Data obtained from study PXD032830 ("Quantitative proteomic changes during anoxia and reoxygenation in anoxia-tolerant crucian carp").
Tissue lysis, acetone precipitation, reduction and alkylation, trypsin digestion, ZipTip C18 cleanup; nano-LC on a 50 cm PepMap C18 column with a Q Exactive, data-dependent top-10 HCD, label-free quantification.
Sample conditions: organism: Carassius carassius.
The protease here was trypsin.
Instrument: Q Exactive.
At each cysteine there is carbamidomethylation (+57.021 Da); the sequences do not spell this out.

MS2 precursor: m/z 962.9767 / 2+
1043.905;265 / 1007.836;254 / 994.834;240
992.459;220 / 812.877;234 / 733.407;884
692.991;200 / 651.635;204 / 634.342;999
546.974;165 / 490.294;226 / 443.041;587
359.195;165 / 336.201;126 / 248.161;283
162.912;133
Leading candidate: TSGSSNTDTNKVVGSLETK
P(correct): 0.60
Explained peaks: 248.16 -> y2, 490.29 -> y4, 634.34 -> y6, 733.41 -> y7, 359.20 -> y3-18